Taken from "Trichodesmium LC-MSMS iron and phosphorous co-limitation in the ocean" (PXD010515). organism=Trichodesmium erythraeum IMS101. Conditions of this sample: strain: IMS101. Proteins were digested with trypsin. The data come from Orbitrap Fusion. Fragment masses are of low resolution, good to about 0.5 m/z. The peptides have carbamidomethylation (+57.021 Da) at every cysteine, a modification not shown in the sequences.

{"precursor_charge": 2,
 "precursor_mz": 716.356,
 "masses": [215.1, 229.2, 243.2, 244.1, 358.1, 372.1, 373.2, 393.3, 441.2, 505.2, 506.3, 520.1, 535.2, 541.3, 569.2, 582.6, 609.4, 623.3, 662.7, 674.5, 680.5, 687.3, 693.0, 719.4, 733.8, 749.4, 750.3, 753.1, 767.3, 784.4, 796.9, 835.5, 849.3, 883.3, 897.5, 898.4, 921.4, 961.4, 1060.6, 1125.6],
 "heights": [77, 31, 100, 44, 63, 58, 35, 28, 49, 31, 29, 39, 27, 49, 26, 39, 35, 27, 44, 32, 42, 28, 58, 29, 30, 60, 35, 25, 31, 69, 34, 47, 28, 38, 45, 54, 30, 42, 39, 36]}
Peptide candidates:
* IEEVLVEDM[Oxidation]NPK (0.99)
Share of listed intensity explained: 30%; Measured neutral mass: 1430.697 Da; Order not fixed by the main ion series: I1-E2, L5-V6, E7-D8, N10-K12
Marked peaks:
mz,ion
243.2,b2
215.1,a2
358.1,y3
749.4,y6
372.1,b3
961.4,y8
1060.6,y9
750.3,y6 isotope
505.2,y4